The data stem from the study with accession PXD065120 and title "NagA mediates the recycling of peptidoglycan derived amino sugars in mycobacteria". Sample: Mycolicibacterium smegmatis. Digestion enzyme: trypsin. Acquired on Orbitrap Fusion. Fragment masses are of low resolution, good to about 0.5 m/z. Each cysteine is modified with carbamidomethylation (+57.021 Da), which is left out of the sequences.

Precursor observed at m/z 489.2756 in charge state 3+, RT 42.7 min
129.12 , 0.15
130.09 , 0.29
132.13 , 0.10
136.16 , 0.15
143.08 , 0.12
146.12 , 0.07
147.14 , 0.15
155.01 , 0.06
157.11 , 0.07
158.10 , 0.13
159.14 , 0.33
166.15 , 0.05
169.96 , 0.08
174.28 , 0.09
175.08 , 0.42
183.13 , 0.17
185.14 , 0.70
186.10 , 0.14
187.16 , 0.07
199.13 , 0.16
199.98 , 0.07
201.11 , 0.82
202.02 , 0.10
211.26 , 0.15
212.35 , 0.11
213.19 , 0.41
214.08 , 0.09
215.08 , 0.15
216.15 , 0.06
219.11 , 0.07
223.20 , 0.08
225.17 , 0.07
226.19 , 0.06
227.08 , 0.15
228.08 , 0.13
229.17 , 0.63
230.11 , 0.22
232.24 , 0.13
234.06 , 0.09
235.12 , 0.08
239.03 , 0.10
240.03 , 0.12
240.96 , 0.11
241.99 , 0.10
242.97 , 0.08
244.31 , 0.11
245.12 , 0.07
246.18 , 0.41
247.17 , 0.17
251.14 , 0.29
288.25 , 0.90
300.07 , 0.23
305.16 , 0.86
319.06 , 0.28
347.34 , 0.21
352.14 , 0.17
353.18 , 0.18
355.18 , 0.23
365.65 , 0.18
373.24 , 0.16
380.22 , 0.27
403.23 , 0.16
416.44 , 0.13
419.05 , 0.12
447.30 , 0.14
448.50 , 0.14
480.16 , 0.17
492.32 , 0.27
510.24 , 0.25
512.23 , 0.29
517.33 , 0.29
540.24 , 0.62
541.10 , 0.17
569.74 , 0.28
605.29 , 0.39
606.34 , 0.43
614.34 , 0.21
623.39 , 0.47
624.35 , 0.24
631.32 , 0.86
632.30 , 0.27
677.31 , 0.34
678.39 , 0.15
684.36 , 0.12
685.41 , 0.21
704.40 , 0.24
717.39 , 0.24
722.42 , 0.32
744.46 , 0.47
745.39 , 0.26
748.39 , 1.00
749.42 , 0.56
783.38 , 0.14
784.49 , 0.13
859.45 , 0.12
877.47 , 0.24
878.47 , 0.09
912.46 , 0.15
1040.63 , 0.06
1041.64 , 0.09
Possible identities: {"LHTGTLVLNNDLR": "confident"}
PTMs: none
Molecular formula: C63H108N20O20
Mass error: +0.1 ppm
Share of listed intensity explained: 29%
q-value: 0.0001
What each peak is: 157.11 -> y1-H2O, 158.10 -> y1-NH3, 175.08 -> y1, 223.20 -> a2, 251.14 -> b2, 288.25 -> y2, 352.14 -> b3, 403.23 -> y3, 492.32 -> b5-H2O, 510.24 -> b5, 517.33 -> y4, 614.34 -> y5-NH3, 623.39 -> b6, 624.35 -> b6 iso1, 631.32 -> y5, 632.30 -> y5 iso1, 677.31 -> y12^2, 704.40 -> b7-H2O, 722.42 -> b7, 744.46 -> y6, 745.39 -> y6 iso1, 1040.63 -> y9-NH3